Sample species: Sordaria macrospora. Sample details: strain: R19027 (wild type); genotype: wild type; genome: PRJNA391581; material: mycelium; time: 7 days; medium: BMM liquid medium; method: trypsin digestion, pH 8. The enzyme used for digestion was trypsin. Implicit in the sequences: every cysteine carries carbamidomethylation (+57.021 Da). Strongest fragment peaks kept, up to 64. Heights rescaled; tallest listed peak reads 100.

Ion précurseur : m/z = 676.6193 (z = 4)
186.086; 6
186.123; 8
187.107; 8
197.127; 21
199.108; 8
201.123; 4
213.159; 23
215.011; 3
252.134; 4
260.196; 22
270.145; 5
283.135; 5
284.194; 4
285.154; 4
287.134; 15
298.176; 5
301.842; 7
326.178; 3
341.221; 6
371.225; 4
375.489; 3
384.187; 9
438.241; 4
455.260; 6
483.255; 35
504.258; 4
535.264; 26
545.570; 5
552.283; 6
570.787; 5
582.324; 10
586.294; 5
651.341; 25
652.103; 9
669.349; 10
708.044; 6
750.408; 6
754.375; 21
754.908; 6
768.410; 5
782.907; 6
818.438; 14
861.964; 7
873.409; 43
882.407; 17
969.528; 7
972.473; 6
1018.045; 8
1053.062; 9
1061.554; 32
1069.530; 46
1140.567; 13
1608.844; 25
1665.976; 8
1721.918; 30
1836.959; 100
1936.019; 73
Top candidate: VPTANVSVVDLTVRIEKGASYDEIK (almost certain)
Molecular formula: C119H199N31O40 | Calculated mass: 2702.4491 Da | Error: -0.4 ppm | Organism: Sordaria macrospora | Residues the ladder does not order: V1-P2, A4-N5, T12-K17, G18-A19, S20-Y21, D22-E23, I24-K25
Fragment annotation: y2 = 260.196, y4 = 504.258, y6 = 754.375, y8 = 882.407, y14 = 1608.844, y15 = 1721.918, y16 = 1836.959, y17 = 1936.019, y18²⁺ = 1018.045, y19²⁺ = 1061.554, y19³⁺ = 708.044, b2 = 197.127, b3 = 298.176, b5 = 483.255, b6 = 582.324, b7 = 669.349, b8 = 768.410, y3-H2O = 371.225, y19-NH3²⁺ = 1053.062, b7-H2O = 651.341, b8-H2O = 750.408, a5 = 455.260, internal AN = 186.086, internal KG = 186.123, internal VS = 187.107, internal PT = 199.108, internal TV = 201.123, internal PTA-H2O = 252.134, internal PTA = 270.145, internal ANV = 285.154, internal TAN = 287.134, internal PTAN = 384.187